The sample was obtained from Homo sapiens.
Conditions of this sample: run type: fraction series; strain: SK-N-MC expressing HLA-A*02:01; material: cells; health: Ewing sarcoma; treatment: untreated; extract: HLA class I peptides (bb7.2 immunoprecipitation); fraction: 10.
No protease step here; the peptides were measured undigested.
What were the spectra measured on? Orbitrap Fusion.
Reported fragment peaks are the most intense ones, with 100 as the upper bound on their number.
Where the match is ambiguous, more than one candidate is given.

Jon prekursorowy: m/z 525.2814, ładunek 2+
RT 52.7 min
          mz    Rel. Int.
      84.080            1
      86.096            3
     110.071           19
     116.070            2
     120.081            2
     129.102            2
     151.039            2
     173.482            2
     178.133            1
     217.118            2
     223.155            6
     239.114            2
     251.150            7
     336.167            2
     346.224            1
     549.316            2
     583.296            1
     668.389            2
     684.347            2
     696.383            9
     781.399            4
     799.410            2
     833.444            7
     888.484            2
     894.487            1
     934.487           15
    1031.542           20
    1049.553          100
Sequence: HLINAFHTP (0.99)
PTMs: none; Elemental formula: C49H72N14O12; Monoisotopic mass: 1048.5454 Da; Precursor mass error: +2.7 ppm; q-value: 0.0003; Source protein: ATP-dependent zinc metalloprotease YME1L1 (YME1L1, Q96TA2); Position in protein: 18-26; Taxon: Homo sapiens
Ion assignments: y1+ at 116.070 | y2+ at 217.118 | y7+ at 799.410 | b2+ at 251.150 | b5+ at 549.316 | b6+ at 696.383 | b7+ at 833.444 | b8+ at 934.487 | y3-H2O+ at 336.167 | y7-H2O+ at 781.399 | y8-H2O+ at 894.487 | b3-H2O+ at 346.224 | a2+ at 223.155 | a6+ at 668.389 | precursor+ at 1049.553 | Imm-L/I at 86.096 | Imm-H at 110.071 | Imm-F at 120.081